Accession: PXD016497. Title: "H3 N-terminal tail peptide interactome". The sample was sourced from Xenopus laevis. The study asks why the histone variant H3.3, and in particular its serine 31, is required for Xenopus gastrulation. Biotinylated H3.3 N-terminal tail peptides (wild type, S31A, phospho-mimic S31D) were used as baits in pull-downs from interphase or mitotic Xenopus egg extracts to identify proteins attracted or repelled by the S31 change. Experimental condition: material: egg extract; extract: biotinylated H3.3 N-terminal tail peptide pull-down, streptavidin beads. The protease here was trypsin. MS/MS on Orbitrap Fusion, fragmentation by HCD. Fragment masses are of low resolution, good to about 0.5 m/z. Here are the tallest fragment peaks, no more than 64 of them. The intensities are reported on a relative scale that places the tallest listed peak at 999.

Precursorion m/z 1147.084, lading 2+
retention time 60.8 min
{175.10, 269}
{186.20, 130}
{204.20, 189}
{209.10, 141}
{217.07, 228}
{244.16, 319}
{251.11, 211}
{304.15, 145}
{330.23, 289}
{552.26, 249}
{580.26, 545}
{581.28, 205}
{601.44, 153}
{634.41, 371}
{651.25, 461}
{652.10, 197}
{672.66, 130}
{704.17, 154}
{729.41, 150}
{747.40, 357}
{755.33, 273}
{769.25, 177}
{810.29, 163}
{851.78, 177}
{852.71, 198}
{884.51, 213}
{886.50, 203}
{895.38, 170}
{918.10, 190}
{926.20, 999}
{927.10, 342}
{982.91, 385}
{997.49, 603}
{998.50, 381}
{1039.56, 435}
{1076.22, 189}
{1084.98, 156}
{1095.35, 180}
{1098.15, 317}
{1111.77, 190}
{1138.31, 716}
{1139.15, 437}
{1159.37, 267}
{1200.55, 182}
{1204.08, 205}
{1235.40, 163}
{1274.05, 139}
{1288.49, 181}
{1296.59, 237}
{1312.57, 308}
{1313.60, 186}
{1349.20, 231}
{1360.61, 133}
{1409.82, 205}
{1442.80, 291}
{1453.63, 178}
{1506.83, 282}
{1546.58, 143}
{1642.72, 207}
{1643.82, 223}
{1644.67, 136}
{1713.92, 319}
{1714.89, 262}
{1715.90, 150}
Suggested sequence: SEILHANSELSDIHIQSMLR (0.99)
Calculated mass: 2292.1532 Da
Matched intensity: 52%
Bonds covered: 11 of 19
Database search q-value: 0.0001
Stretches of unproven order: S1-E2, N7-E9, L10-D12, Q16-L19
Fragment annotation:
175.10 y1
217.07 b2
330.23 b3
552.26 a5
580.26 b5
581.28 b5 M+1
634.41 y5
651.25 b6
652.10 b6 M+1
729.41 y6-H2O
747.40 y6
884.51 y7
926.20 y16++
982.91 y17++
997.49 y8
998.50 y8 M+1
1138.31 parent-H2O++
1296.59 b12
1312.57 y11
1313.60 y11 M+1
1409.82 b13
1546.58 b14
1642.72 y14
1643.82 y14 M+1
1713.92 y15
1714.89 y15 M+1